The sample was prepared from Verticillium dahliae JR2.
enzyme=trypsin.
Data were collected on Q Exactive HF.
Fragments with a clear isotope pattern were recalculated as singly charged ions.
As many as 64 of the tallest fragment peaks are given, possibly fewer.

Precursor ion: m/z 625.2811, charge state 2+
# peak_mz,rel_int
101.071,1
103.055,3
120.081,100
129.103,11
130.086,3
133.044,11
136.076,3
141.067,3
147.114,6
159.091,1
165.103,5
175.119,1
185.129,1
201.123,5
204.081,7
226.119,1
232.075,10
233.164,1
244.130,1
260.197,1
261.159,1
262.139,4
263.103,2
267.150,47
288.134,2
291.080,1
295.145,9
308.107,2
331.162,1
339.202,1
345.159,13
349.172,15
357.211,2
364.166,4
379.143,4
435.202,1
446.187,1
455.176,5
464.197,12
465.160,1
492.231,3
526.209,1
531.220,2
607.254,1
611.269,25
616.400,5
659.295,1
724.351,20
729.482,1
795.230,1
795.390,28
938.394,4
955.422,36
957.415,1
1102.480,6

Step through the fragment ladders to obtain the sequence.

With a charge of 2+, the precursor at m/z 625.2811 amounts to 1248.548 Da as a neutral molecule.

The y-ion series, read from the C-terminus, with a start of 19.018 (water plus a proton):
y1 147.114: +128.096 = K
y2 262.139: +115.025 = D
y3 349.172: +87.033 = S
y4 464.197: +115.025 = D
y5 611.269: +147.072 = F
y6 724.351: +113.082 = L/I
y7 795.390: +71.039 = A
y8 955.422: +160.032 = C(+57.02)
y9 1102.480: +147.058 = F
Interval from the last y ion to the full peptide (MH+): 147.07 = F

b ladder, starting at 1.007 for a proton, read from the N-terminus:
b2 295.145: +294.138 = tentatively F + F
b3 455.176: +160.031 = C(+57.02)
b4 526.209: +71.033 = A

The sequence assigned to this spectrum is FFC[Carbamidomethyl]ALFDSDK, and its computed mass is 1248.549 Da. The mass differences alone cannot distinguish L from I.

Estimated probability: 99%
Assigned peaks: imm(F) 120.081, y1-H2O 129.103, y1-NH3 130.086, imm(C(cam)) 133.044, y1 147.114, int AL 185.129, int C[Carbamidomethyl]A-CO 204.081, int C[Carbamidomethyl]A 232.075, int LF-CO 233.164, y2-H2O 244.130, int LF 261.159, y2 262.139, int FD 263.103, a2 267.150, b2 295.145, int FC[Carbamidomethyl] 308.107, y3-H2O 331.162, int C[Carbamidomethyl]AL 345.159, y3 349.172, int FC[Carbamidomethyl]A 379.143, y4-H2O 446.187, b3 455.176, y4 464.197, int FDSD 465.160, int FC[Carbamidomethyl]AL 492.231, b4 526.209, y5 611.269, y6 724.351, y7 795.390, y8-NH3 938.394, y8 955.422, y9 1102.480